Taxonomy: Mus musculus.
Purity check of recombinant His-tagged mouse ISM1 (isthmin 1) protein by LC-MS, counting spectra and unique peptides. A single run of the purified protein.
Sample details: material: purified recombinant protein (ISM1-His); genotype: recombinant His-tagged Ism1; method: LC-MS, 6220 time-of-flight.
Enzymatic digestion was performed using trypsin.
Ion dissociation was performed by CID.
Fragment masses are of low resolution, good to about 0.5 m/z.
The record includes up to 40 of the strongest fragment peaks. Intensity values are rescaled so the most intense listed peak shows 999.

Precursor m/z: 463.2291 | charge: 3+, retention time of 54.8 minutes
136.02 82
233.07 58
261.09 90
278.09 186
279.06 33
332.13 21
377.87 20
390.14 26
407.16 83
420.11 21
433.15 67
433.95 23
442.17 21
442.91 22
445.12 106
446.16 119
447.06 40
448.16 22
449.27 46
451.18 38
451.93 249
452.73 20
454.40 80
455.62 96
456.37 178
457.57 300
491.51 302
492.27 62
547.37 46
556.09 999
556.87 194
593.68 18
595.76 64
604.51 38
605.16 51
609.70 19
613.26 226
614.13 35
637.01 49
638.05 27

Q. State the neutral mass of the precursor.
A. Mass (neutral) 1386.665 Da, computed as (m/z − 1.00728) × 3.

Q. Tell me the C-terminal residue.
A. It is lysine (K).

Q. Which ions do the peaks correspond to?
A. immonium Y = 136.02; b2-NH3 = 261.09; b2 = 278.09; y3 = 332.13; b3-NH3 = 390.14; b3 = 407.16; y4 = 446.16; y4 isotope = 447.06; y8++ = 455.62; precursor-H2O+++ = 457.57; y9++ = 491.51; y10++ = 556.09; y11++ = 613.26

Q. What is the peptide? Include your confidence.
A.
1. YNEARPPNNGQK (0.99)

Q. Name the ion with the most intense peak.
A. Identity of m/z 556.09: y10++ - the last 10 residues (EARPPNNGQK), charge 2+.

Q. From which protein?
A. Isthmin-1 (Ism1, A2ATD1), residues 423 to 434.

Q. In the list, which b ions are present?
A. b2 and b3.

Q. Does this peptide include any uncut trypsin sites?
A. No missed sites.